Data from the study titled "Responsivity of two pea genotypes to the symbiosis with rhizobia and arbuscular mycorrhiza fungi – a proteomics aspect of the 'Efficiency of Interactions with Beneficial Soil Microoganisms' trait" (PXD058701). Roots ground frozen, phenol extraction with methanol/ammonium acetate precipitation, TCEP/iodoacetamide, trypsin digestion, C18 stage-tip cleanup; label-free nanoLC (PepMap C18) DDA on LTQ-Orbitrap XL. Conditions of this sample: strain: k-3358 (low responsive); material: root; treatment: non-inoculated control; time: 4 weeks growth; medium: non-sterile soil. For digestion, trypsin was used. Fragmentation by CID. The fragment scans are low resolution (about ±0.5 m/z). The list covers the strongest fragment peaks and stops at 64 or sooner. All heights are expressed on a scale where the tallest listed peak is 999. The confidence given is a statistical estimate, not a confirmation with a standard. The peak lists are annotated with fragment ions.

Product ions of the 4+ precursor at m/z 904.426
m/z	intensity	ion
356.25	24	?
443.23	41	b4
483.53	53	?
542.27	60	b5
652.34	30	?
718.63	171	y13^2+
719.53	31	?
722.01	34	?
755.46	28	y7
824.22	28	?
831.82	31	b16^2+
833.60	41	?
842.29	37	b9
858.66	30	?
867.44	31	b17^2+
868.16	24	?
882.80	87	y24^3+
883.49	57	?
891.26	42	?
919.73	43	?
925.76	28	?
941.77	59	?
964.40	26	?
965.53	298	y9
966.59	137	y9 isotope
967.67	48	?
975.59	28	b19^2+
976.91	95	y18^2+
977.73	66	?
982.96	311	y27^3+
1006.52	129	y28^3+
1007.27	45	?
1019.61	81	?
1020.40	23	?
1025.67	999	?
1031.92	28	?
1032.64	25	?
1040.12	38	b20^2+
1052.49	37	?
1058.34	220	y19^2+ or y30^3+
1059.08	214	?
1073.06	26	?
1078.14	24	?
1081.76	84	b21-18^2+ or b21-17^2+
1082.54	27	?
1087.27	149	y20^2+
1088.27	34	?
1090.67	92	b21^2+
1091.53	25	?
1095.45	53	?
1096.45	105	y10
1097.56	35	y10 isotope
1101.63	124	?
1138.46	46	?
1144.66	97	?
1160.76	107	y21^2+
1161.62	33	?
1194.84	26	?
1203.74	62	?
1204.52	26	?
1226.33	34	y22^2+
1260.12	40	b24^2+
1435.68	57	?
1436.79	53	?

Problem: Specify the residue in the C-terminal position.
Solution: K (lysine).

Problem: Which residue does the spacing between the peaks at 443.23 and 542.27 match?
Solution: The peaks are 99.04 apart, matching valine (V) with residue mass 99.07.

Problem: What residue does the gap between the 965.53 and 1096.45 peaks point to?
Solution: The gap comes to 130.92. The residue that fits is methionine (M), residue mass 131.04.

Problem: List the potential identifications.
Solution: SPEEVGAGDQGHMFGYATDETPELMPLSHVLATK (prob. 99%)